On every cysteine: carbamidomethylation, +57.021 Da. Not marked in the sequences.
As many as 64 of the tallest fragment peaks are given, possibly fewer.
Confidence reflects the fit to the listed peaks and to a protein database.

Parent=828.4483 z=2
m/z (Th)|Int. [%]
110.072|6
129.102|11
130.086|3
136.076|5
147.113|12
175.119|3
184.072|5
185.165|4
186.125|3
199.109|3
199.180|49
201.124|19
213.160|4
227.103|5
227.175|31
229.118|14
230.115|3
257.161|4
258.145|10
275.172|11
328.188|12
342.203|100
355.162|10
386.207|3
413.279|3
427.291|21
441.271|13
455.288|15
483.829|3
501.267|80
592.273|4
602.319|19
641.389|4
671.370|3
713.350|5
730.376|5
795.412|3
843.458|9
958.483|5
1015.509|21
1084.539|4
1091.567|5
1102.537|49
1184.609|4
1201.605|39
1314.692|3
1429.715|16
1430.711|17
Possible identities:
- IIDIVSGDIQTPEQK (0.99)
Mods: none; Precursor error: +2.6 ppm; Bond coverage: 12 of 14; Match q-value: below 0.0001; Taxon: Solanum lycopersicum; Precursor neutral mass: 1654.882 Da; Residues the ladder does not order: P12-E13
Annotation:
- b3, 342.203
- y4, 501.267
- a2, 199.180
- y10, 1102.537
- y11, 1201.605
- b2, 227.175
- y9, 1015.509
- a4, 427.291
- y5, 602.319
- internal ID-28, 201.124
- y13 iso1, 1430.711
- y13, 1429.715
- b4, 455.288
- internal ID, 229.118
- internal IDIV, 441.271
- y1, 147.113
- internal DIV, 328.188
- y2, 275.172
- y1-18, 129.102
- internal PEQ, 355.162
- y2-17, 258.145
- y7, 843.458
- y6-17, 713.350
- y8, 958.483
- y6, 730.376
- internal PE, 227.103
- internal IV-28, 185.165
- y2-18, 257.161
- y10-18, 1084.539
- internal IV, 213.160
- b6, 641.389
- y12, 1314.692
- internal QT, 230.115
- y1-17, 130.086
- y3-18, 386.207
- internal TP, 199.109

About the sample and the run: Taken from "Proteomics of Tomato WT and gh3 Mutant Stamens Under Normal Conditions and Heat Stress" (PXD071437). The analysed material came from Solanum lycopersicum. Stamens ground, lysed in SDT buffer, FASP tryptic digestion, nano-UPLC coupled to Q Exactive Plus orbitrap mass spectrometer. Recorded for this sample: strain: Micro-Tom; material: stamens from 10 mm floral buds. Proteolysis was carried out with trypsin.